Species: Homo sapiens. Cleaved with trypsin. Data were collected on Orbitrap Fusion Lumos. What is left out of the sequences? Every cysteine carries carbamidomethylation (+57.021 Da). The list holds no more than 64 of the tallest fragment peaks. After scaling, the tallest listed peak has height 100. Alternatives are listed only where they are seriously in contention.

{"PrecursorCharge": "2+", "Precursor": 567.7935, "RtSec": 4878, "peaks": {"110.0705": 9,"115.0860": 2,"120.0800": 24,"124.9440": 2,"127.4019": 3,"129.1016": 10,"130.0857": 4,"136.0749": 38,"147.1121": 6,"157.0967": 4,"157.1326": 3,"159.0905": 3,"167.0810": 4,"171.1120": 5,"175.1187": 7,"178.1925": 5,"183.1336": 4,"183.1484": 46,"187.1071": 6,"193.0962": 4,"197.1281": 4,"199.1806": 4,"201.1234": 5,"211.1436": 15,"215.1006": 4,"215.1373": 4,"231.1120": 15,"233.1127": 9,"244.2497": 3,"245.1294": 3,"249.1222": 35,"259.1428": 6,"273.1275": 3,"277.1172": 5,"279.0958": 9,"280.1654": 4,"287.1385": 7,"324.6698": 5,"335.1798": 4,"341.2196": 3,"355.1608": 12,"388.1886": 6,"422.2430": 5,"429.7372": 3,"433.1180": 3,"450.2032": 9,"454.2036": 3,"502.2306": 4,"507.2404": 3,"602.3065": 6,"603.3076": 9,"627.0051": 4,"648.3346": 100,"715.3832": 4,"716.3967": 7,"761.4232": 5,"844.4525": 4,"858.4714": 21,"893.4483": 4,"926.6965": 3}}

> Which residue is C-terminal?
The residue is lysine (K).

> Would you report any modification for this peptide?
No, nothing to report.

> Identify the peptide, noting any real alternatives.
EFPIPEQFK
Probability correct: 98%

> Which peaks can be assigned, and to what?
120.0800 -> immonium F, 129.1016 -> y1-H2O, 130.0857 -> y1-NH3, 147.1121 -> y1, 249.1222 -> a2, 277.1172 -> b2, 324.6698 -> y5 2+, 355.1608 -> int PEQ, 422.2430 -> y3, 429.7372 -> y7 2+, 502.2306 -> int PEQF, 648.3346 -> y5, 761.4232 -> y6, 858.4714 -> y7

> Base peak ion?
The m/z 648.3346 peak is y5, meaning the last 5 residues (PEQFK), charge 1+.